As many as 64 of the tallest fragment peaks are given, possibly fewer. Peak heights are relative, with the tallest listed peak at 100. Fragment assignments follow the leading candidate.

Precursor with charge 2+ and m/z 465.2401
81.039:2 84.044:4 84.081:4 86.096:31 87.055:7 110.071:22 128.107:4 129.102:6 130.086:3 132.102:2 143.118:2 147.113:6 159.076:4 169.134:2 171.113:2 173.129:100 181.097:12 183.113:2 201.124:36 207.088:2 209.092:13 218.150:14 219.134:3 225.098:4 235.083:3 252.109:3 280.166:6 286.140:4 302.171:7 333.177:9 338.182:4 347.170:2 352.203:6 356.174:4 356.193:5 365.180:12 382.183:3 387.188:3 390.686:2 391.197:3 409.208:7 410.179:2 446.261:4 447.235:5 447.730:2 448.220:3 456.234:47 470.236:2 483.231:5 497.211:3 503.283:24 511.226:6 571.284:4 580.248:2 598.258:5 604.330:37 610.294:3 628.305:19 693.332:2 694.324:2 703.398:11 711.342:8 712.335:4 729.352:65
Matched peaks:
86.096 imm L/I
87.055 imm N
110.071 imm H
132.102 y1
159.076 TG internal
173.129 a2
183.113 b2-18
201.124 b2
207.088 HS-18 internal
219.134 y2
225.098 HS internal
252.109 NH internal
302.171 b3
338.182 y3-18
347.170 b7-18^2+
356.174 b7^2+
356.193 y3
365.180 y7^2+
390.686 b8-18^2+
410.179 GTNH internal
456.234 prec-18^2+
470.236 y4
571.284 y5
610.294 y6-18
628.305 y6
693.332 b7-18
711.342 b7
729.352 y7
Best candidate: SLTGTNHSI (0.99)
PTMs: none
Calculated monoisotopic mass: 928.4614 Da
Backbone bonds with an ion: 7 of 8
Source protein: Alpha- and gamma-adaptin-binding protein p34 (AAGAB, Q6PD74)
Organism: Homo sapiens
Precursor neutral mass: 928.466 Da
Stretches of unproven order: S1-L2

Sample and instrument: The sample was taken from Homo sapiens. Sample conditions: run type: fraction series; strain: SK-N-MC expressing HLA-A*02:01; material: cells; health: Ewing sarcoma; treatment: interferon gamma; dose: 100 IU/mL; time: 24 h; extract: HLA class I peptides (bb7.2 immunoprecipitation); fraction: 2. No protease step here; the peptides were measured undigested. Instrument = Orbitrap Fusion; fragmentation = HCD.